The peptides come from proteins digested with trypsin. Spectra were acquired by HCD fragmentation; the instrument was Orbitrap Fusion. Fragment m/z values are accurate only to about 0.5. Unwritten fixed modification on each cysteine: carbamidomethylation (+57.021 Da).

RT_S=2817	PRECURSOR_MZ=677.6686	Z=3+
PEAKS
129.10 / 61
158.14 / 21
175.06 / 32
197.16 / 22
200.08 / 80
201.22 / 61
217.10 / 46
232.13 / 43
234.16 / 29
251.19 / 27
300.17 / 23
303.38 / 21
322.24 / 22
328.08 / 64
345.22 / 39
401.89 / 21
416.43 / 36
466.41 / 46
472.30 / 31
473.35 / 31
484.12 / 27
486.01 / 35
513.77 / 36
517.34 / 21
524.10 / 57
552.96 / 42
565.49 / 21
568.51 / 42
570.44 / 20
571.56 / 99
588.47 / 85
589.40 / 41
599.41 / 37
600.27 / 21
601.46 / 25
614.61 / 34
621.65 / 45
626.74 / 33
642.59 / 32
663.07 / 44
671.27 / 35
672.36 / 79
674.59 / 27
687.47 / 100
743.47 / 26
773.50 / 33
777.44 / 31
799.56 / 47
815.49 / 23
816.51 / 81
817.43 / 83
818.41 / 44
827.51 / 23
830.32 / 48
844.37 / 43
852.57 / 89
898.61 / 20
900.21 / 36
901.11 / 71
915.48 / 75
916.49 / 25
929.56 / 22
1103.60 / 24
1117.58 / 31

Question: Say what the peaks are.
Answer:
ion	m/z
y1 +R	175.06
y3 +GL	345.22
y5 +DQ	588.47
y6 +V	687.47
y7 +E	816.51
y8 +V	915.48
y16 2+	852.57
b2 +AG	129.10
b3 +A	200.08
b4 +Q	328.08
b8	773.50
y1-NH3	158.14
a4	300.17
b9 or b17 2+	844.37
y5 13C	589.40

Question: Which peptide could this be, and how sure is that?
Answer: AGAQPQGYAGSQVEVDQGLR, probability 0.99

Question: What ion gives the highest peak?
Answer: The ion y6 accounts for m/z 687.47: the last 6 residues (VDQGLR), charge 1+.